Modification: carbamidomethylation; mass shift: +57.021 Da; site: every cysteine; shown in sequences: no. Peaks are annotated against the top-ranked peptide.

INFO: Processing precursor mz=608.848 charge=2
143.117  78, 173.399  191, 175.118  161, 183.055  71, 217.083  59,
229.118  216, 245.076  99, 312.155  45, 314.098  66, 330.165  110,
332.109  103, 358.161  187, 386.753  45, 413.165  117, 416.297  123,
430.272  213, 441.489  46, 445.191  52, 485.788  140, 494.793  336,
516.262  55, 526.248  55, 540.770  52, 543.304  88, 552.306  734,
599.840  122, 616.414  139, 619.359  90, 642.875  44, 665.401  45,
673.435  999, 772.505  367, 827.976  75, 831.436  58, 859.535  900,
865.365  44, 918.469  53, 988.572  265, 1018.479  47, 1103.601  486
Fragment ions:
175.118  y1 +R
416.297  y3 +LK
616.414  y5 +SI
673.435  y6 +G
772.505  y7 +V
386.753  y7^2
859.535  y8 +S
430.272  y8^2
988.572  y9 +E
494.793  y9^2
1103.601  y10 +N[+0.9840]
552.306  y10^2
229.118  b2 +LN[+0.9840]
358.161  b3 +E
445.191  b4 +S
485.788  y9-H2O^2
543.304  y10-H2O^2
526.248  b5-H2O
330.165  a3
599.840  precursor-H2O^2
217.083  internal ES
245.076  internal N[+0.9840]E
314.098  internal N[+0.9840]ES-H2O
332.109  internal N[+0.9840]ES
Proposed sequence: LN[+0.9840]ESVGSILKR
Probability: 99%
Mods: deamidation on N2 | Chemical formula: C52H93N15O18 | Matched intensity: 85% | Protein: Glutathione transport system permease protein GsiC (gsiC1, A0A0D8FXV7) | Species: Ferrimicrobium acidiphilum | Precursor neutral mass: 1215.681 Da | Order not shown by the fragments: S7-I8, L9-K10

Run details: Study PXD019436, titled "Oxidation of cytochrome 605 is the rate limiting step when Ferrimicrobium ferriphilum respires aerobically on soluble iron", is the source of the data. organism=Ferrimicrobium acidiphilum DSM 19497. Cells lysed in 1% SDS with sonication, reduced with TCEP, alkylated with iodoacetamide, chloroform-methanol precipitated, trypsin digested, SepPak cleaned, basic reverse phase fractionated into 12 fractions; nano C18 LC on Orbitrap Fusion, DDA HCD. Experimental condition: run type: fraction series; strain: DSM 19497; material: cells; fraction: basic reverse phase fraction 10. For digestion, trypsin was used. The instrument was Orbitrap Fusion, and the fragmentation method was HCD.